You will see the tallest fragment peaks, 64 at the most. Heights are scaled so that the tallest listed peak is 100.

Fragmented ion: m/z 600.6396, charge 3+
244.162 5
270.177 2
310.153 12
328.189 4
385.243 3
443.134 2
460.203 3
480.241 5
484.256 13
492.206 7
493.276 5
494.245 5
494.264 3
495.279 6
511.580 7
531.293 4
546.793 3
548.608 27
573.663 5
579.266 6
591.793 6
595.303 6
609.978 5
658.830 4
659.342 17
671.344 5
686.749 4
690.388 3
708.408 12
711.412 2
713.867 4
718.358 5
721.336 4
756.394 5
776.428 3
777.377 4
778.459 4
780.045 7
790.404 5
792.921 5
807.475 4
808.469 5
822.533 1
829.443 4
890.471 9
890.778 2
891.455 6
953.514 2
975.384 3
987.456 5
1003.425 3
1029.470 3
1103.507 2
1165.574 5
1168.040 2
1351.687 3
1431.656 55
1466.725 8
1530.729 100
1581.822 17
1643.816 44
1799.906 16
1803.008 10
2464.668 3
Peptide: not identified

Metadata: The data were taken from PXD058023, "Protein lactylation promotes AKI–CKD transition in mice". The sample comes from Mus musculus. The sample: material: kidney. The proteins underwent trypsin digestion. Note that the instrument was timsTOF Pro. Fragment peaks have been charge-reduced to 1+ wherever their charge could be determined.